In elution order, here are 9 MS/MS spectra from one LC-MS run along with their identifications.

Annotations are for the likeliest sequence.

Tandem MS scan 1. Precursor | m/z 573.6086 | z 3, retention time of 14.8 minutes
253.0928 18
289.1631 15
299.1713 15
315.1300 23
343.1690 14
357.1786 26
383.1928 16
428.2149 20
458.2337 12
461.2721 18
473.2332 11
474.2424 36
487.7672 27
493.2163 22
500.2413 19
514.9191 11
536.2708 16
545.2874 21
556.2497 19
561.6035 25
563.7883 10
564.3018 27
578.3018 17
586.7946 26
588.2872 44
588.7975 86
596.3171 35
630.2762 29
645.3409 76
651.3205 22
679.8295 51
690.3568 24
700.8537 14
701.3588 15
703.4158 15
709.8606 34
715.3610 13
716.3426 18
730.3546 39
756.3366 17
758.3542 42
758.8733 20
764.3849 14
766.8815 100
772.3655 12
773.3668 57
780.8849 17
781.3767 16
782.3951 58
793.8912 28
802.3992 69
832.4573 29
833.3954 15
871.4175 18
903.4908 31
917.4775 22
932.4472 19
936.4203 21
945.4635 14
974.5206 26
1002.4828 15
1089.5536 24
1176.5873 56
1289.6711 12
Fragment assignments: [(493.2163, "y4"), (630.2762, "y5"), (871.4175, "y7"), (536.2708, "y9++"), (586.7946, "y10++"), (651.3205, "y11++"), (679.8295, "y12++"), (730.3546, "y13++"), (780.8849, "y14++"), (1089.5536, "b11"), (772.3655, "y14-NH3++")]
Putative IDs:
* GTTTGETSILQHGTC(+57.02)R (very high)
Monoisotopic mass: 1717.8053 Da | Error: -0.8 ppm | Intensity explained: 16%
Probably mixed in: EGRPGVWYGQNGQGGR, 3+, precursor 573.28. Ions: y3 289.1631, y5 474.2424, y6 588.2872, b6 596.3171, y7 716.3426, y8 773.3668, b7 782.3951, b8 945.4635, b9 1002.4828

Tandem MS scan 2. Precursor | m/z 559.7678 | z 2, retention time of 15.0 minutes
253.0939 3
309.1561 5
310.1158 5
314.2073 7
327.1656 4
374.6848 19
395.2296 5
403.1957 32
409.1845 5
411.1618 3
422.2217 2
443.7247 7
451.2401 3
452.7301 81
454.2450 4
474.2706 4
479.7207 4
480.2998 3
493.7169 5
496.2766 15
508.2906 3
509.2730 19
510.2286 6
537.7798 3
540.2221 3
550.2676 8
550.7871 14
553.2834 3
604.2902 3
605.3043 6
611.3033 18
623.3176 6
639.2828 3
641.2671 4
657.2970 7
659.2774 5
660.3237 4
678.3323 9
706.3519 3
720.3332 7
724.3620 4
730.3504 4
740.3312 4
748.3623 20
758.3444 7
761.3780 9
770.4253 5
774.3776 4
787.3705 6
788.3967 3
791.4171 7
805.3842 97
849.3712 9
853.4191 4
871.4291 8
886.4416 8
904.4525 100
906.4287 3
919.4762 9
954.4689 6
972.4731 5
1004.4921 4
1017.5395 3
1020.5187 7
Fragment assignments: [(474.2706, "y4"), (605.3043, "y5"), (720.3332, "y6"), (510.2286, "y9++")]
Putative IDs:
* VNGQDMDLAR (high)
Monoisotopic mass: 1117.5186 Da | Error: +2.2 ppm | Intensity explained: 3%

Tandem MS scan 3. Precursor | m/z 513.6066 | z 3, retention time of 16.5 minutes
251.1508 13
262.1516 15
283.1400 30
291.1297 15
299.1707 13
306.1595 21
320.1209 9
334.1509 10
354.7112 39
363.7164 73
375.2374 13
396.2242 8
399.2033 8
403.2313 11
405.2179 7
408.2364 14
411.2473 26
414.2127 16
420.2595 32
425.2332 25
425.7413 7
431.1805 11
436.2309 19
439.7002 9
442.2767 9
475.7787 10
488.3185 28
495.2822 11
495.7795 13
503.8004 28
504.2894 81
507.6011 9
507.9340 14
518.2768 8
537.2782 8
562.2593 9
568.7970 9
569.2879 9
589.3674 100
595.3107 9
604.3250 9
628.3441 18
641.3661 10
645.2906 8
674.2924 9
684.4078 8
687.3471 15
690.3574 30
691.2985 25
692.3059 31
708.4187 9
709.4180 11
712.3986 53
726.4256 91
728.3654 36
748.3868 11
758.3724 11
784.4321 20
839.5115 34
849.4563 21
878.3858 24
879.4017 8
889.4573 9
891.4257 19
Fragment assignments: [(403.2313, "y4"), (690.3574, "y6"), (414.2127, "y7++"), (641.3661, "b5"), (712.3986, "b6"), (849.4563, "b7"), (425.2332, "b7++"), (518.2768, "b8++"), (568.7970, "b9++"), (595.3107, "b10-H2O++"), (684.4078, "a6"), (507.6011, "prec-H2O+++"), (507.9340, "prec-NH3+++")]
Putative IDs:
* LREELAHWTAQGK (very high)
Monoisotopic mass: 1537.8001 Da | Error: -1.4 ppm | Intensity explained: 17%
Probably mixed in: QIGVGEPAVR, 2+, precursor 513.29. Ions: b3 299.1707, y4 442.2767, y6 628.3441, y8 784.4321

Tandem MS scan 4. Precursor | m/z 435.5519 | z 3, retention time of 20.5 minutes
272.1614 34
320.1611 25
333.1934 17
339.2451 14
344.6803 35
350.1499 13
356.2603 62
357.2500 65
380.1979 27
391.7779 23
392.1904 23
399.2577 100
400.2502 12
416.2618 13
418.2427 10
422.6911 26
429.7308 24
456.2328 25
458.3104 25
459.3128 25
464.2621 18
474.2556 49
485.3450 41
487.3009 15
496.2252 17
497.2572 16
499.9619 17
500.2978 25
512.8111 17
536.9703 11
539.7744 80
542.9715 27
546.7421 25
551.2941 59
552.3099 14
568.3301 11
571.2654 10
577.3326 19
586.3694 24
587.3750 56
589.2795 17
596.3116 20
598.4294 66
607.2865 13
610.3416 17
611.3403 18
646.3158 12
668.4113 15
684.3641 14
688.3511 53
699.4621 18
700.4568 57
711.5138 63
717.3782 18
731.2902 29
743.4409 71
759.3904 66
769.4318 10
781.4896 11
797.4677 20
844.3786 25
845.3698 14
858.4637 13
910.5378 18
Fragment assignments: [(456.2328, "y4"), (571.2654, "y5"), (731.2902, "y6"), (844.3786, "y7"), (422.6911, "y7++"), (496.2252, "y8++")]
Putative IDs:
* IVTFLC(+57.02)DHGSR (high)
Monoisotopic mass: 1303.6343 Da | Error: -0.3 ppm | Intensity explained: 7%

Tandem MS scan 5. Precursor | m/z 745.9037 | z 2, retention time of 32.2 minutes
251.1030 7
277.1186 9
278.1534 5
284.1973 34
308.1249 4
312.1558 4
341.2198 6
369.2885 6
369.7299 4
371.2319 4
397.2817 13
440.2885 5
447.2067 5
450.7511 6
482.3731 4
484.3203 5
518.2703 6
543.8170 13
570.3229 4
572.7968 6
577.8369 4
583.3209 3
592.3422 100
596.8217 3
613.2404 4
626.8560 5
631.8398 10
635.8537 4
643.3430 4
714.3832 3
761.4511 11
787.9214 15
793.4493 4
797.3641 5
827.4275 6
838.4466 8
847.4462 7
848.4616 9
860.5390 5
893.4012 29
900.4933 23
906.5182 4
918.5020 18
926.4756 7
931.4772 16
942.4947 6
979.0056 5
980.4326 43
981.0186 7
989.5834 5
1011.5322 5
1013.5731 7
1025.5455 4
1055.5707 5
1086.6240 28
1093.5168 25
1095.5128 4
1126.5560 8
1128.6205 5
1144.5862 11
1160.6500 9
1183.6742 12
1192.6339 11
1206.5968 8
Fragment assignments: [(278.1534, "y2"), (761.4511, "y7"), (860.5390, "y8"), (989.5834, "y9"), (1086.6240, "y10"), (543.8170, "y10++"), (1183.6742, "y11"), (592.3422, "y11++"), (635.8537, "y12++"), (308.1249, "b3"), (626.8560, "y12-H2O++"), (284.1973, "internal AIV"), (371.2319, "internal VSAI"), (397.2817, "internal AIVL")]
Putative IDs:
* GYSPPEVSAIVLMK (high)
Monoisotopic mass: 1489.7851 Da | Error: +5.2 ppm | Intensity explained: 36%
Probably mixed in: EFVGETPWVHLDIAGPASSPK, 3+, precursor 746.38. Ions: b2 277.1186, y7 643.3430, y8 714.3832, y10 942.4947, y11 1055.5707, y12 1192.6339

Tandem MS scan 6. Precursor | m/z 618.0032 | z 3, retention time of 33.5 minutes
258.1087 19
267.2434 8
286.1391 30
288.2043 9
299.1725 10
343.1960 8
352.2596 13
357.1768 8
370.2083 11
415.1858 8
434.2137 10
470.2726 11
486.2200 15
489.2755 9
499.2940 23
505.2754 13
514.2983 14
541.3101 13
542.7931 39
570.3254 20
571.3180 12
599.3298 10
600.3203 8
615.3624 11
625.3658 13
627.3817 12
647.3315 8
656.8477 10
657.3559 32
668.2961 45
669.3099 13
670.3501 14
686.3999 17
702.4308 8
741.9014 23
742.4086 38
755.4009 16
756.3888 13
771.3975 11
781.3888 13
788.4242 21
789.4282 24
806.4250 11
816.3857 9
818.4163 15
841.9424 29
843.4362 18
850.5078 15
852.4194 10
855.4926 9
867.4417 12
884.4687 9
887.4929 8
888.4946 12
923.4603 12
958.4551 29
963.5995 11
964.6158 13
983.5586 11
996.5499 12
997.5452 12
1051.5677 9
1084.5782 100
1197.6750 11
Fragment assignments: [(570.3254, "y6"), (657.3559, "y7"), (843.4362, "y8"), (958.4551, "y9"), (741.9014, "y15++"), (299.1725, "b3"), (370.2083, "b4"), (625.3658, "b7")]
Putative IDs:
* INAAIAALGVDWSAGPTPK (high)
Monoisotopic mass: 1850.9890 Da | Error: -0.7 ppm | Intensity explained: 15%
Probably mixed in: LRGGELELGAIDLPELR, 3+, precursor 617.68. Ions: y2 288.2043, y4 514.2983, y5 627.3817, y6 742.4086, b7 755.4009, y7 855.4926, y9 983.5586, b10 996.5499

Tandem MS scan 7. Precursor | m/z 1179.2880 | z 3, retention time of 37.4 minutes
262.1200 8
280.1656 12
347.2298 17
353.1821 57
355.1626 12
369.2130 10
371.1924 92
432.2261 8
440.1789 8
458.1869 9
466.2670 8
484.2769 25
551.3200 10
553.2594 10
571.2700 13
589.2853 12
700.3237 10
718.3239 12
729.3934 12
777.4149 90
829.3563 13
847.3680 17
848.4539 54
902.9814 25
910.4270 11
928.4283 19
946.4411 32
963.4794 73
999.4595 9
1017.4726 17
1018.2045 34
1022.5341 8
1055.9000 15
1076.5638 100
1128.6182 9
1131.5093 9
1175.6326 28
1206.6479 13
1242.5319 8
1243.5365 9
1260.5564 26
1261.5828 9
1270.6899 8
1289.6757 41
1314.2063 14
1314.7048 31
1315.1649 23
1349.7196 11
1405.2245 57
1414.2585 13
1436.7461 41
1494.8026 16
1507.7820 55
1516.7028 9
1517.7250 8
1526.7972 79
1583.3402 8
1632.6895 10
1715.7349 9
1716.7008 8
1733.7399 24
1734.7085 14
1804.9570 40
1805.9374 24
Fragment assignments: [(1022.5341, "y18++"), (1128.6182, "y20++"), (1206.6479, "y22++"), (1270.6899, "y23++"), (1314.2063, "y24++"), (1349.7196, "y25++"), (1526.7972, "y28++"), (1583.3402, "y29++"), (1055.9000, "y29+++"), (371.1924, "b3"), (484.2769, "b4"), (1405.2245, "y26-NH3++"), (1494.8026, "y28-CH4SO++"), (353.1821, "b3-H2O"), (466.2670, "b4-H2O"), (355.1626, "internal PEQ"), (1314.7048, "y24++ 13C")]
Putative IDs:
* ELQLPEQASQGVVLGALLTTRPQVM(+15.99)EC(+57.02)LVDPK (high)
Monoisotopic mass: 3534.8426 Da | Error: -0.1 ppm | Intensity explained: 31%
Probably mixed in: EASSTIEEVANEGGEETPTVAFNVLDAPEGFTVK, 3+, precursor 1179.90. Ions: y3 347.2298, y5 551.3200, b6 589.2853, b7 718.3239, y7 777.4149, b8 847.3680, y8 848.4539, b9 946.4411, y9 963.4794, b10 1017.4726, y10 1076.5638, y11 1175.6326, b12 1260.5564, y12 1289.6757, y13 1436.7461, y14 1507.7820, b16 1632.6895, b17 1733.7399, y17 1804.9570

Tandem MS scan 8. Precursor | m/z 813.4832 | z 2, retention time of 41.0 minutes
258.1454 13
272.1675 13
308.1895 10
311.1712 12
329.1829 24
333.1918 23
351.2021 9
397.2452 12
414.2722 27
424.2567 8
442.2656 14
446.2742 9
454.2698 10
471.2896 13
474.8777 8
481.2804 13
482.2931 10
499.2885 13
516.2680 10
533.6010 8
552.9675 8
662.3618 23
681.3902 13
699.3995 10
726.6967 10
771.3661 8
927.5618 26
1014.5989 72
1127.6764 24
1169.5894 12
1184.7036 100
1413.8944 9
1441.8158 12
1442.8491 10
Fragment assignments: [(333.1918, "y2"), (446.2742, "y3"), (927.5618, "y8"), (1014.5989, "y9"), (1127.6764, "y10"), (1184.7036, "y11"), (1441.8158, "y14"), (329.1829, "b4"), (442.2656, "b5"), (499.2885, "b6"), (699.3995, "b8"), (311.1712, "b4-H2O"), (424.2567, "b5-H2O"), (481.2804, "b6-H2O"), (681.3902, "b8-H2O"), (414.2722, "a5"), (471.2896, "a6"), (258.1454, "internal SGL"), (482.2931, "internal PASLI")]
Putative IDs:
* LASGLGLSLPASLIWK (very high)
Monoisotopic mass: 1624.9552 Da | Error: -2.1 ppm | Intensity explained: 73%

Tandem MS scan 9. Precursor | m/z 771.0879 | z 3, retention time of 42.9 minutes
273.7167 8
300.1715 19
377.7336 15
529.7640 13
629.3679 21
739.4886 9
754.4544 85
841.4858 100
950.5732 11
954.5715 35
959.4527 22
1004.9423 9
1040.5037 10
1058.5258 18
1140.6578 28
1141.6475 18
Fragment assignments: [(754.4544, "y6"), (377.7336, "y6++"), (841.4858, "y7"), (954.5715, "y8"), (1140.6578, "y9"), (959.4527, "b9"), (1058.5258, "b10"), (1040.5037, "b10-H2O"), (300.1715, "internal LW")]
Putative IDs:
* TLC(+57.02)VEGLEGVLWLSPQIQLR (high)
Monoisotopic mass: 2310.2406 Da | Error: +0.6 ppm | Intensity explained: 79%

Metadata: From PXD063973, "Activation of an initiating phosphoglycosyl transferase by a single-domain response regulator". The analysed material came from Myxococcus xanthus DK 1622. Sample conditions: strain: DK1622 background; material: cells. Protein digestion was performed with trypsin. Peptides were fragmented with HCD and the spectra were recorded on Orbitrap Exploris 480.